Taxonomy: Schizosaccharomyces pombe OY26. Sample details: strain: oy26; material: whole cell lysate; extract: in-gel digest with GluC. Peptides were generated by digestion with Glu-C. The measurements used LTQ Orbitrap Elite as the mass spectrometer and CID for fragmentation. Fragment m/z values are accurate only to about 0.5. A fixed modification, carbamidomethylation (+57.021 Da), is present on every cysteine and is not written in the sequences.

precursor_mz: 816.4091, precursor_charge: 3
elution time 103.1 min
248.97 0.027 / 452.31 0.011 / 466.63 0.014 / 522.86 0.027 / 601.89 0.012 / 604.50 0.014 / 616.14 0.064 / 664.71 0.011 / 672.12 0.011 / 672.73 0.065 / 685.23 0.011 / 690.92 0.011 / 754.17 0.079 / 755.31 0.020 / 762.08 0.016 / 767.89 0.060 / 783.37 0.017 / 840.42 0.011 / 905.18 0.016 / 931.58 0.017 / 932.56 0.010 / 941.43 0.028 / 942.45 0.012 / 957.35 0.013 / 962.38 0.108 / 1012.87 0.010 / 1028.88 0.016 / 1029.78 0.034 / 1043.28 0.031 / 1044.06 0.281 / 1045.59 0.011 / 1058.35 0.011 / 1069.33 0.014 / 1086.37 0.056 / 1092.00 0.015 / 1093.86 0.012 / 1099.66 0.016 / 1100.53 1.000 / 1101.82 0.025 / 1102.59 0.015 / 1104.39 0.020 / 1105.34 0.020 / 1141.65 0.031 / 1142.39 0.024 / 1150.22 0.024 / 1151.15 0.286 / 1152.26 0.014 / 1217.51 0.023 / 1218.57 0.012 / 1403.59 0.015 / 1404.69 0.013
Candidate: AAKKGYAQILWLYGDEDYITE
Conf.: 99%
PTMs: none
Calculated monoisotopic mass: 2446.2056 Da
Precursor mass error: -0.1 ppm
Intensity explained: 57%
Bonds covered: 6 of 20
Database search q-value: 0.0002
Protein's organism: Schizosaccharomyces pombe
Order taken from the database: A1-L10, G14-D17, Y18-I19, T20-E21
Peaks accounted for: 248.97 = y2, 522.86 = b10^2, 616.14 = b11^2, 672.73 = b12^2, 754.17 = b13^2, 941.43 = y8, 942.45 = y8 M+1, 962.38 = b17^2, 1086.37 = y9-18, 1100.53 = b19^2, 1104.39 = y9, 1141.65 = b20-18^2, 1217.51 = y10, 1218.57 = y10 M+1